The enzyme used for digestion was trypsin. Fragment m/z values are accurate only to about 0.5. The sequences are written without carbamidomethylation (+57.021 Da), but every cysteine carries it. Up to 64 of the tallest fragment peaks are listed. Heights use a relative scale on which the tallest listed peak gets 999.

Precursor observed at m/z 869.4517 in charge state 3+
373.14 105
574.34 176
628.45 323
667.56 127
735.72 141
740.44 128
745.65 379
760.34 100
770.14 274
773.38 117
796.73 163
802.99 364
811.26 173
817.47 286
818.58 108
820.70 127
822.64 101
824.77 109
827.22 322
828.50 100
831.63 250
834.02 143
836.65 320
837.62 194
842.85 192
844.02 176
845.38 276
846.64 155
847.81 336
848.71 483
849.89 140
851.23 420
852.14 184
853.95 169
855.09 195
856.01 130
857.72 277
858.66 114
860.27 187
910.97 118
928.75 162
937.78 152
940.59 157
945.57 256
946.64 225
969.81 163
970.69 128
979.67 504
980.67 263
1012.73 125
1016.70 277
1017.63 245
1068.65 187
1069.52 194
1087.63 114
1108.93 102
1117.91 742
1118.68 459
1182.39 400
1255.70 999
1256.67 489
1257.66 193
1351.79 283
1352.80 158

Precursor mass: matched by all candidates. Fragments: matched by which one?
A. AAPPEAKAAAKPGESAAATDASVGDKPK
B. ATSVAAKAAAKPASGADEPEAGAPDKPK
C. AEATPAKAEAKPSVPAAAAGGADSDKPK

C, AEATPAKAEAKPSVPAAAAGGADSDKPK.

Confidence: very strong, 99%
Ion assignments: y14 1255.70 | y24^2 or b25^2 1117.91 | y14 13C 1256.67 | b26^2 1182.39 | y24^3 745.65 | y26^3 802.99 | y14^2 628.45 | y8 817.47 | b14 1351.79 | y11 1016.70 | y17^2 770.14 | y10 945.57 | b18^2 831.63 | y23^2 or y12-H2O 1069.52 | b11 1068.65 | y5 574.34 | y21^2 969.81 | b14 13C 1352.80 | b10 940.59 | y18^2 834.02 | b8 740.44 | b14-H2O^2 667.56 | y12 1087.63 | y8 13C 818.58 | b4 373.14 | b18-H2O^2 822.64 | y7 or b16^2 760.34